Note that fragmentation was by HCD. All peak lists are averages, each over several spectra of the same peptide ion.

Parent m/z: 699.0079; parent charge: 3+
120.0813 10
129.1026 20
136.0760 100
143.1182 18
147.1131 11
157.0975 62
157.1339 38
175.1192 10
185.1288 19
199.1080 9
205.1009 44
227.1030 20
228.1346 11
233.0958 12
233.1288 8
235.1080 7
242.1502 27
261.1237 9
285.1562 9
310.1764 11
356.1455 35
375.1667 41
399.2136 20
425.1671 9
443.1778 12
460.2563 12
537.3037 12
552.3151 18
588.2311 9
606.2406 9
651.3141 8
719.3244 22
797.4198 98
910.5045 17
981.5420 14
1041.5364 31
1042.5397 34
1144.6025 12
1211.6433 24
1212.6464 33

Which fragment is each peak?
ion	m/z
y1-18	129.1026
imm. Y	136.0760
y1	147.1131
a2	205.1009
b2	233.0958
y2	310.1764
int(PEE)	356.1455
int(PYN)	375.1667
y6^2	399.2136
int(PEES)	443.1778
y4	537.3037
b5	588.2311
int(PEESY)	606.2406
int(PYNLY)	651.3141
int(PEESYL)	719.3244
y6	797.4198
y7	910.5045
y8	981.5420
y9	1144.6025

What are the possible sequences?
  TMPEESYLYALPYNLYK, probability 99%